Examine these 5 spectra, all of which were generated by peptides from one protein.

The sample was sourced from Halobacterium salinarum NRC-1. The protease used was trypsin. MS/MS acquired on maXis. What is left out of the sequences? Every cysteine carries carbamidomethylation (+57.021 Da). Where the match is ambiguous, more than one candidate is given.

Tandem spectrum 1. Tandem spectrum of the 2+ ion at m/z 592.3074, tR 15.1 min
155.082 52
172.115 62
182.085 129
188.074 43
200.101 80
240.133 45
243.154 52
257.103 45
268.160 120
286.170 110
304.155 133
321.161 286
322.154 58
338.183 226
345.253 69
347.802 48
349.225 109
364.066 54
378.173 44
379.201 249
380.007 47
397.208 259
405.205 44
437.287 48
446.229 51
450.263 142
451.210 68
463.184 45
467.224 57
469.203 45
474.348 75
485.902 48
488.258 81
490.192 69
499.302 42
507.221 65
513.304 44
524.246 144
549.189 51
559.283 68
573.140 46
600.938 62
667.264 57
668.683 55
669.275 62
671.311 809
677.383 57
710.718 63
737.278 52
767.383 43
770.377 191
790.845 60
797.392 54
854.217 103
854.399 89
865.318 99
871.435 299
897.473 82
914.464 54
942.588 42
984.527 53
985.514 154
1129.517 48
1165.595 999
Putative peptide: QALTVFGEYR
Reliability: 99%
Fragment assignments:
155.082 52 n/a
172.115 62 n/a
182.085 129 n/a
188.074 43 n/a
200.101 80 b2
240.133 45 n/a
243.154 52 n/a
257.103 45 n/a
268.160 120 n/a
286.170 110 n/a
304.155 133 n/a
321.161 286 y2-NH3
322.154 58 n/a
338.183 226 y2
345.253 69 n/a
347.802 48 n/a
349.225 109 n/a
364.066 54 n/a
378.173 44 n/a
379.201 249 n/a
380.007 47 n/a
397.208 259 b4-NH3
405.205 44 n/a
437.287 48 n/a
446.229 51 n/a
450.263 142 n/a
451.210 68 n/a
463.184 45 n/a
467.224 57 y3
469.203 45 n/a
474.348 75 n/a
485.902 48 n/a
488.258 81 n/a
490.192 69 n/a
499.302 42 n/a
507.221 65 y4-NH3
513.304 44 b5
524.246 144 y4
549.189 51 n/a
559.283 68 n/a
573.140 46 n/a
600.938 62 n/a
667.264 57 n/a
668.683 55 n/a
669.275 62 n/a
671.311 809 y5
677.383 57 n/a
710.718 63 n/a
737.278 52 n/a
767.383 43 n/a
770.377 191 y6
790.845 60 n/a
797.392 54 n/a
854.217 103 n/a
854.399 89 y7-NH3
865.318 99 n/a
871.435 299 y7
897.473 82 n/a
914.464 54 n/a
942.588 42 n/a
984.527 53 y8
985.514 154 n/a
1129.517 48 n/a
1165.595 999 n/a

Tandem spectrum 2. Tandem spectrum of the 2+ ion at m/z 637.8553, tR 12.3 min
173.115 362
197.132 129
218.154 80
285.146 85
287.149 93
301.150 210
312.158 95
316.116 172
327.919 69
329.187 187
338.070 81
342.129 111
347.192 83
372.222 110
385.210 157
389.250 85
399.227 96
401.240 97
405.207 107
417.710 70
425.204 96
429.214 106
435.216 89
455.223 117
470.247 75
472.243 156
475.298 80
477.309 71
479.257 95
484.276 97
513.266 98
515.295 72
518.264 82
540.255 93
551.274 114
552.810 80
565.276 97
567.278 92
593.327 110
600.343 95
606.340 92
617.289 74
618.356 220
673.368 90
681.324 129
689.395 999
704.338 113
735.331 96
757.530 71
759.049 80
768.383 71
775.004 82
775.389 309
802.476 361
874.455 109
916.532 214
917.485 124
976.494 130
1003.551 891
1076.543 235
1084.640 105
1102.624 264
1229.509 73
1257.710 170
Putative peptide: TAVSNLAQTTLR
Reliability: 99%
Fragment assignments:
173.115 362 n/a
197.132 129 n/a
218.154 80 n/a
285.146 85 n/a
287.149 93 n/a
301.150 210 int(VSN)
312.158 95 n/a
316.116 172 n/a
327.919 69 n/a
329.187 187 n/a
338.070 81 n/a
342.129 111 n/a
347.192 83 n/a
372.222 110 y3-NH3
385.210 157 n/a
389.250 85 y3
399.227 96 n/a
401.240 97 n/a
405.207 107 n/a
417.710 70 n/a
425.204 96 n/a
429.214 106 n/a
435.216 89 n/a
455.223 117 b5-H2O
470.247 75 n/a
472.243 156 n/a
475.298 80 n/a
477.309 71 n/a
479.257 95 n/a
484.276 97 n/a
513.266 98 n/a
515.295 72 n/a
518.264 82 n/a
540.255 93 n/a
551.274 114 n/a
552.810 80 n/a
565.276 97 n/a
567.278 92 n/a
593.327 110 n/a
600.343 95 y5-H2O
606.340 92 n/a
617.289 74 n/a
618.356 220 y5
673.368 90 n/a
681.324 129 n/a
689.395 999 y6
704.338 113 n/a
735.331 96 n/a
757.530 71 n/a
759.049 80 n/a
768.383 71 b8-NH3
775.004 82 n/a
775.389 309 n/a
802.476 361 y7
874.455 109 n/a
916.532 214 n/a
917.485 124 n/a
976.494 130 n/a
1003.551 891 y9
1076.543 235 n/a
1084.640 105 n/a
1102.624 264 y10
1229.509 73 n/a
1257.710 170 n/a

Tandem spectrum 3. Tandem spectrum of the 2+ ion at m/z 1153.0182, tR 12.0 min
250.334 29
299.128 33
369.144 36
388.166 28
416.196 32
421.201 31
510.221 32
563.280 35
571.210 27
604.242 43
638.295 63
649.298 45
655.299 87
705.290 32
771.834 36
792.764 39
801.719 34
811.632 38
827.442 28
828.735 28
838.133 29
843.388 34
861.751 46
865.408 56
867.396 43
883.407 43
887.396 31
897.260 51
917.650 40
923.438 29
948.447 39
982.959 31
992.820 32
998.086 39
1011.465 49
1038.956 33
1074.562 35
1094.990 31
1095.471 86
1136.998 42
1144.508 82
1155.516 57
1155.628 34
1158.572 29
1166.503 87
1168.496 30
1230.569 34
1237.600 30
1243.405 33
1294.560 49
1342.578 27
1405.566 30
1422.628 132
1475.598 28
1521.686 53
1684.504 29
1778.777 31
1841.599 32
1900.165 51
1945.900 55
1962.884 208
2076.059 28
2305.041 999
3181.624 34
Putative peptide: EVNPSQEVQQAM[Oxidation]EQQTSAER
Reliability: 99%
Fragment assignments:
250.334 29 n/a
299.128 33 n/a
369.144 36 n/a
388.166 28 n/a
416.196 32 n/a
421.201 31 n/a
510.221 32 b5-NH3
563.280 35 y5
571.210 27 n/a
604.242 43 n/a
638.295 63 n/a
649.298 45 n/a
655.299 87 b6
705.290 32 n/a
771.834 36 n/a
792.764 39 n/a
801.719 34 n/a
811.632 38 n/a
827.442 28 n/a
828.735 28 n/a
838.133 29 n/a
843.388 34 n/a
861.751 46 n/a
865.408 56 b8-H2O
867.396 43 n/a
883.407 43 b8
887.396 31 n/a
897.260 51 n/a
917.650 40 n/a
923.438 29 n/a
948.447 39 y8
982.959 31 n/a
992.820 32 n/a
998.086 39 n/a
1011.465 49 b9
1038.956 33 y18++
1074.562 35 n/a
1094.990 31 n/a
1095.471 86 y9
1136.998 42 n/a
1144.508 82 parent-NH3++
1155.516 57 n/a
1155.628 34 n/a
1158.572 29 n/a
1166.503 87 y10
1168.496 30 n/a
1230.569 34 y11-CH4SO
1237.600 30 n/a
1243.405 33 n/a
1294.560 49 y11
1342.578 27 n/a
1405.566 30 y12-NH3
1422.628 132 y12
1475.598 28 n/a
1521.686 53 y13
1684.504 29 n/a
1778.777 31 y15
1841.599 32 n/a
1900.165 51 n/a
1945.900 55 n/a
1962.884 208 y17
2076.059 28 n/a
2305.041 999 n/a
3181.624 34 n/a

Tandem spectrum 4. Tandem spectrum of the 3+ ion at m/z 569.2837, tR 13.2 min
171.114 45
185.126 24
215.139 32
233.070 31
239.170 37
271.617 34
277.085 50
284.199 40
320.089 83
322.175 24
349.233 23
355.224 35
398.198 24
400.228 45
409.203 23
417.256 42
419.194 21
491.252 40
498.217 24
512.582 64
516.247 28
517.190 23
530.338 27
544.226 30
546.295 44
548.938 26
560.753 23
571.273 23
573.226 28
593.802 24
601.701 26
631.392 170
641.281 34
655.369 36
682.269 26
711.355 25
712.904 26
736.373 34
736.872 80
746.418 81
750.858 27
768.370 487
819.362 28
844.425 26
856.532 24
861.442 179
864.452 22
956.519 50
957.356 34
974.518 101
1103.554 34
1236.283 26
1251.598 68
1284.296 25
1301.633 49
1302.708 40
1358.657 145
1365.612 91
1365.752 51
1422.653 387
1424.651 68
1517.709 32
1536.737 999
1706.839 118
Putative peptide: AVLGDM[Oxidation]ELDDTLNKR
Reliability: 99%
Fragment assignments:
171.114 45 b2
185.126 24 n/a
215.139 32 n/a
233.070 31 n/a
239.170 37 n/a
271.617 34 n/a
277.085 50 n/a
284.199 40 b3
320.089 83 int(GDM[Oxidation])
322.175 24 n/a
349.233 23 n/a
355.224 35 n/a
398.198 24 n/a
400.228 45 y3-NH3
409.203 23 n/a
417.256 42 y3
419.194 21 n/a
491.252 40 n/a
498.217 24 n/a
512.582 64 y13+++
516.247 28 n/a
517.190 23 n/a
530.338 27 y4
544.226 30 n/a
546.295 44 n/a
548.938 26 n/a
560.753 23 n/a
571.273 23 n/a
573.226 28 n/a
593.802 24 n/a
601.701 26 n/a
631.392 170 y5
641.281 34 n/a
655.369 36 n/a
682.269 26 n/a
711.355 25 n/a
712.904 26 n/a
736.373 34 y13-CH4SO++
736.872 80 n/a
746.418 81 y6
750.858 27 n/a
768.370 487 y13++
819.362 28 n/a
844.425 26 y7-NH3
856.532 24 n/a
861.442 179 y7
864.452 22 n/a
956.519 50 y8-H2O
957.356 34 n/a
974.518 101 y8
1103.554 34 y9
1236.283 26 n/a
1251.598 68 n/a
1284.296 25 n/a
1301.633 49 y11-CH4SO
1302.708 40 n/a
1358.657 145 y12-CH4SO
1365.612 91 y11
1365.752 51 n/a
1422.653 387 y12
1424.651 68 n/a
1517.709 32 y13-H2O
1536.737 999 n/a
1706.839 118 n/a

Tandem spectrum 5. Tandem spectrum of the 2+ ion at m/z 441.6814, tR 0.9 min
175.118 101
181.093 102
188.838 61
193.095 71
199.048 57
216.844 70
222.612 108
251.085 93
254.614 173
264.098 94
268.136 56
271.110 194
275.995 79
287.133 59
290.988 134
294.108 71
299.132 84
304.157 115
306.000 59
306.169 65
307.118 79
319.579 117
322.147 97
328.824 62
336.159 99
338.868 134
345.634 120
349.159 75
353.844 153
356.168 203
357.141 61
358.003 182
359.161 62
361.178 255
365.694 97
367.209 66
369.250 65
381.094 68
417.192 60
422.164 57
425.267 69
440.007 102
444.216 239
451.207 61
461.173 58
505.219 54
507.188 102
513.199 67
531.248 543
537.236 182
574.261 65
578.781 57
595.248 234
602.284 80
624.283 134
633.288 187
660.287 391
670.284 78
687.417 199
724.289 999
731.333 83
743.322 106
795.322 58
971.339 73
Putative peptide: SAESM[Oxidation]GER
Reliability: 99%
Fragment assignments:
175.118 101 y1
181.093 102 n/a
188.838 61 n/a
193.095 71 n/a
199.048 57 n/a
216.844 70 n/a
222.612 108 y4-CH4SO++
251.085 93 n/a
254.614 173 y4++
264.098 94 n/a
268.136 56 n/a
271.110 194 n/a
275.995 79 n/a
287.133 59 y2-NH3
290.988 134 n/a
294.108 71 n/a
299.132 84 n/a
304.157 115 y2
306.000 59 n/a
306.169 65 n/a
307.118 79 n/a
319.579 117 n/a
322.147 97 n/a
328.824 62 n/a
336.159 99 n/a
338.868 134 n/a
345.634 120 n/a
349.159 75 n/a
353.844 153 n/a
356.168 203 n/a
357.141 61 b4-H2O
358.003 182 n/a
359.161 62 n/a
361.178 255 y3
365.694 97 n/a
367.209 66 n/a
369.250 65 n/a
381.094 68 n/a
417.192 60 n/a
422.164 57 n/a
425.267 69 n/a
440.007 102 n/a
444.216 239 y4-CH4SO
451.207 61 n/a
461.173 58 n/a
505.219 54 n/a
507.188 102 n/a
513.199 67 n/a
531.248 543 y5-CH4SO
537.236 182 n/a
574.261 65 n/a
578.781 57 n/a
595.248 234 y5
602.284 80 n/a
624.283 134 n/a
633.288 187 n/a
660.287 391 y6-CH4SO
670.284 78 n/a
687.417 199 n/a
724.289 999 y6
731.333 83 y7-CH4SO
743.322 106 n/a
795.322 58 y7
971.339 73 n/a

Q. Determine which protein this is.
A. Bifunctional short chain isoprenyl diphosphate synthase (ids, Q9HSA8).

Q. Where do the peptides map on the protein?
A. QALTVFGEYR (56-65), TAVSNLAQTTLR (132-143), AVLGDMELDDTLNKR (144-158), EVNPSQEVQQAMEQQTSAER (187-206), SAESMGER (261-268).

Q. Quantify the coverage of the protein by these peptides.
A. The peptides include 65 of the 392 residues of the protein (17%).